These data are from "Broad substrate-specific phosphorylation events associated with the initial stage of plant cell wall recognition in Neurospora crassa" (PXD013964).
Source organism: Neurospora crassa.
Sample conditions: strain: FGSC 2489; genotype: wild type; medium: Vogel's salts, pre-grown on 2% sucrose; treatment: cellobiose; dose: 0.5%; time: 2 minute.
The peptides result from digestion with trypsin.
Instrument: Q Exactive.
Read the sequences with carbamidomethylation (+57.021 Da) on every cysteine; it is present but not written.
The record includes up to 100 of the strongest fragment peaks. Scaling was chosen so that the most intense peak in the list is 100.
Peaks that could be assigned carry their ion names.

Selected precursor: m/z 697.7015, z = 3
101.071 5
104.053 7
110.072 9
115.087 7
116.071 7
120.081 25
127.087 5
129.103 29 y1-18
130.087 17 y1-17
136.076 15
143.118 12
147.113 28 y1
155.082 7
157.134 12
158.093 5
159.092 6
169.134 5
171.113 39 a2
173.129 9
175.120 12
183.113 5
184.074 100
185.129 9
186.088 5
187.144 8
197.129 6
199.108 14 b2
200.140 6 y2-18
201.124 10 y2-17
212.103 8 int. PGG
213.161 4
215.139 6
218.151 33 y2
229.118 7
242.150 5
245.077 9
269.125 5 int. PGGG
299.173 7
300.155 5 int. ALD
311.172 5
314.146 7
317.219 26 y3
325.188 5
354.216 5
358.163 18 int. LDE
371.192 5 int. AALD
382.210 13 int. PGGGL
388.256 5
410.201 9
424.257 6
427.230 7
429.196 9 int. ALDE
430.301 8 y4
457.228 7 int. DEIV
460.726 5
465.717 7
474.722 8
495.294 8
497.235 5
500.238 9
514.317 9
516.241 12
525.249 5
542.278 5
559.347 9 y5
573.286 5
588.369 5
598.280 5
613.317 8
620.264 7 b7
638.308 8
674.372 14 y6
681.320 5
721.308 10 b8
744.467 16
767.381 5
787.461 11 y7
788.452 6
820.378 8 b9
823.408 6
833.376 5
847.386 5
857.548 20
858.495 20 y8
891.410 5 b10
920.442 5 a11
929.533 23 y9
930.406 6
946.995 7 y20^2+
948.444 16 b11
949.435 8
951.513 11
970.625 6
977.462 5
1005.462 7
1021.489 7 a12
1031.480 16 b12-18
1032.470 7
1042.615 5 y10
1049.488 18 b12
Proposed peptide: TPGGGLDTVAGTIAALDEIVAK, carrying a sodium ion in place of a proton (+21.982 Da) at an undetermined site
Posterior probability: 90%
Also possible: none in contention
Source protein: Protein disulfide-isomerase erp38 (erp38, Q92249)
Measured neutral mass: 2090.083 Da